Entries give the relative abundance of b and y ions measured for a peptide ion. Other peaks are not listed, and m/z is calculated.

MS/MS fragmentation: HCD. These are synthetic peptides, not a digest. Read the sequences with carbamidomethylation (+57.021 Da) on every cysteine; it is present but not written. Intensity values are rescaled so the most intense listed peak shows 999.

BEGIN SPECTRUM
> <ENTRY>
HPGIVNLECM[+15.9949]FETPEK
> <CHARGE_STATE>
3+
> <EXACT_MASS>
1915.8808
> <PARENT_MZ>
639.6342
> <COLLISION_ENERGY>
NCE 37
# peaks
mz:147.113 | i:250 | annotation:y1+
mz:203.116 | i:20 | annotation:b4++
mz:235.119 | i:599 | annotation:b2+
mz:276.155 | i:140 | annotation:y2+
mz:292.140 | i:50 | annotation:b3+
mz:309.672 | i:40 | annotation:b6++
mz:366.214 | i:30 | annotation:b7++
mz:373.208 | i:999 | annotation:y3+
mz:405.224 | i:350 | annotation:b4+
mz:430.735 | i:40 | annotation:b8++
mz:474.256 | i:450 | annotation:y4+
mz:504.293 | i:310 | annotation:b5+
mz:529.220 | i:30 | annotation:y8++
mz:603.298 | i:160 | annotation:y5+
mz:618.336 | i:859 | annotation:b6+
mz:731.420 | i:300 | annotation:b7+
mz:750.367 | i:310 | annotation:y6+
mz:860.462 | i:170 | annotation:b8+
mz:897.402 | i:90 | annotation:y7+
mz:1020.493 | i:60 | annotation:b9+
mz:1057.433 | i:130 | annotation:y8+
mz:1186.475 | i:20 | annotation:y9+
END SPECTRUM

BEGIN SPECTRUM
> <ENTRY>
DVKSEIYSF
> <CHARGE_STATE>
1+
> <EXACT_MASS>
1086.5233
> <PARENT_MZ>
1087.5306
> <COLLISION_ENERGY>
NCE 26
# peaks
mz:343.198 | i:110 | annotation:b3+
mz:430.230 | i:100 | annotation:b4+
mz:559.272 | i:509 | annotation:b5+
mz:672.356 | i:999 | annotation:b6+
mz:745.340 | i:70 | annotation:y6+
mz:835.420 | i:819 | annotation:b7+
mz:873.435 | i:250 | annotation:y7+
mz:922.452 | i:470 | annotation:b8+
mz:972.504 | i:180 | annotation:y8+
END SPECTRUM

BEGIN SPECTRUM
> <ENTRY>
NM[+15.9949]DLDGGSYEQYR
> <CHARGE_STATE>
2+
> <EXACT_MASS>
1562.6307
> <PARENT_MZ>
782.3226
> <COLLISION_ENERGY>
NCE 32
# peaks
mz:175.119 | i:160 | annotation:y1+
mz:262.086 | i:460 | annotation:b2+
mz:338.182 | i:110 | annotation:y2+
mz:377.113 | i:529 | annotation:b3+
mz:466.241 | i:190 | annotation:y3+
mz:490.197 | i:40 | annotation:b4+
mz:595.283 | i:120 | annotation:y4+
mz:758.347 | i:230 | annotation:y5+
mz:845.379 | i:140 | annotation:y6+
mz:902.400 | i:260 | annotation:y7+
mz:959.422 | i:969 | annotation:y8+
mz:1074.449 | i:999 | annotation:y9+
mz:1187.533 | i:250 | annotation:y10+
mz:1302.560 | i:549 | annotation:y11+
END SPECTRUM

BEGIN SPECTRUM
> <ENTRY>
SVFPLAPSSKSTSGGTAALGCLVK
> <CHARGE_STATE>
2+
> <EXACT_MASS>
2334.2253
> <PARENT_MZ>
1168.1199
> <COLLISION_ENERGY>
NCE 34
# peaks
mz:147.113 | i:140 | annotation:y1+
mz:187.108 | i:280 | annotation:b2+
mz:246.181 | i:190 | annotation:y2+
mz:334.176 | i:330 | annotation:b3+
mz:359.265 | i:130 | annotation:y3+
mz:431.229 | i:300 | annotation:b4+
mz:544.313 | i:160 | annotation:b5+
mz:576.317 | i:410 | annotation:y5+
mz:615.350 | i:260 | annotation:b6+
mz:689.401 | i:190 | annotation:y6+
mz:725.390 | i:70 | annotation:y15++
mz:760.439 | i:180 | annotation:y7+
mz:831.476 | i:80 | annotation:y8+
mz:860.949 | i:739 | annotation:y18++
mz:896.467 | i:350 | annotation:y19++
mz:989.545 | i:100 | annotation:y10+
mz:1001.536 | i:999 | annotation:y21++
mz:1046.566 | i:150 | annotation:y11+
mz:1075.070 | i:290 | annotation:y22++
mz:1133.598 | i:160 | annotation:y12+
mz:1202.642 | i:100 | annotation:b12+
mz:1234.646 | i:190 | annotation:y13+
mz:1321.678 | i:450 | annotation:y14+
mz:1449.773 | i:110 | annotation:y15+
mz:1720.890 | i:899 | annotation:y18+
mz:1791.927 | i:110 | annotation:y19+
END SPECTRUM